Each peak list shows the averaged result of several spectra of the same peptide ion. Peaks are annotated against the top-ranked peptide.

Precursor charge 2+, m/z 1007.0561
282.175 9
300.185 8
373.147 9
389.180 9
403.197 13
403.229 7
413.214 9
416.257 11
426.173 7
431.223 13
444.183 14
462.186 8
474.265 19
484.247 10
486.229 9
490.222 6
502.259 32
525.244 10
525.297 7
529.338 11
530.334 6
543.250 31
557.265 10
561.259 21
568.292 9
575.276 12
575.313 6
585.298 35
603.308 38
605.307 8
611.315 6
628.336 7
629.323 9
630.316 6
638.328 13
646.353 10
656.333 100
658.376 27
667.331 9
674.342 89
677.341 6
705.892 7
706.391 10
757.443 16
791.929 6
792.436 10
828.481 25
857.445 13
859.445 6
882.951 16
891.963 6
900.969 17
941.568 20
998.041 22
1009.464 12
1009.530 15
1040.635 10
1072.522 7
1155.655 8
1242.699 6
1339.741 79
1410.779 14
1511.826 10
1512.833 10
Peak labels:
416.257  y3 +LQR
529.338  y4 +L
658.376  y5 +E
757.443  y6 +V
828.481  y7 +A
941.568  y8 +L
1040.635  y9 +V
1155.655  y10 +D
1242.699  y11 +S
1339.741  y12 +P
1410.779  y13 +A
705.892  y13++
1511.826  y14 +T
791.929  y15++ +A
857.445  y16++ +M
900.969  y17++ +S
300.185  b3 +VIS
431.223  b4 +M
502.259  b5 +A
603.308  b6 +T
674.342  b7 +A
1072.522  b11
891.963  y17-H2O++
282.175  b3-H2O
413.214  b4-H2O
484.247  b5-H2O
585.298  b6-H2O
656.333  b7-H2O
403.229  a4
474.265  a5
575.313  a6
646.353  a7
998.041  precursor-H2O++
403.197  ISMA internal
530.334  y4 iso1
706.391  y13++ iso1
792.436  y15++ iso1
1512.833  y14 iso1
Candidates: {"VISMATAPSDVLAVELLQR": "99%"}
PTMs: none; Molecular formula: C88H153N23O28S; Theoretical neutral mass: 2012.0976 Da; Bonds covered: 15 of 18; Residues the ladder does not order: V1-I2, L17-R19

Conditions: Sample source (organism): Zea mays. For these spectra the fragmentation method was CID.